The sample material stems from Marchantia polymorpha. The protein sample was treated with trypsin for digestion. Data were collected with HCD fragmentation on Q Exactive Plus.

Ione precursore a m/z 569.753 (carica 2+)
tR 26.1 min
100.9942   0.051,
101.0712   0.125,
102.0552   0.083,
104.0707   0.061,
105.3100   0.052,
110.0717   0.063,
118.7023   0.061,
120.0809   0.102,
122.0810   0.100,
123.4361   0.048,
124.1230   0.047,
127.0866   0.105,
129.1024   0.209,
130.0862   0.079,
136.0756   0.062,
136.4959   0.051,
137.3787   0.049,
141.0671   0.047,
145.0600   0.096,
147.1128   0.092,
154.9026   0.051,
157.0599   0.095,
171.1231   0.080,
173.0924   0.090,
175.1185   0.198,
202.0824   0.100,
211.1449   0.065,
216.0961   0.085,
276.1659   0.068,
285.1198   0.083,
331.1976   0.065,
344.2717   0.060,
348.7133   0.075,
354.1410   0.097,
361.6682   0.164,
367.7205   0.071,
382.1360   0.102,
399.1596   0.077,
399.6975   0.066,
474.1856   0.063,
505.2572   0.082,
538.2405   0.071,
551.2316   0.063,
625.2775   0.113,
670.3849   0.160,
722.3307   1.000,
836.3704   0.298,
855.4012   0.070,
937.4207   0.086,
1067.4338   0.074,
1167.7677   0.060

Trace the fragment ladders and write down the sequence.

The precursor at m/z 569.753, charge 2+, has a neutral mass of 1137.491 Da.

From the C-terminus, the y series, with water plus one proton (19.018) as its origin:
y1 175.1185: +156.1007 = R
y2 276.1659: +101.0474 = T
y4 538.2405: +262.0746 = a gap, perhaps D + M(+15.99), or M + M
y5 625.2775: +87.0370 = S
y6 722.3307: +97.0532 = P
y7 836.3704: +114.0397 = N
y8 937.4207: +101.0503 = T
Subtract the last y ion from the whole peptide (MH+): 201.08 = a gap, perhaps N + S

For the b series, read from the N-terminus and start from a proton (1.007):
b2 145.0600: +144.0527 = a gap, perhaps G + S
b3 202.0824: +57.0224 = G

Result: <gap 144.0527>GTNPS<gap 262.0746>TR, incomplete where a mass is shown.

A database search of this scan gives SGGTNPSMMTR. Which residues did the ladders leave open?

144.0527 Da is SG, whose residues add up to 144.053.
262.0746 Da is MM, whose residues add up to 262.081.
Total: 1137.491 Da calculated, 1137.491 Da from the precursor.

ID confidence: 99%
Marked peaks: b2 (145.06), y1 (175.12), b3 (202.08), int. TN (216.10), y2 (276.17), b4-H2O (285.12), y6++ (361.67), b5-H2O (399.16), y4 (538.24), y5 (625.28), y6 (722.33), y7 (836.37), y8 (937.42)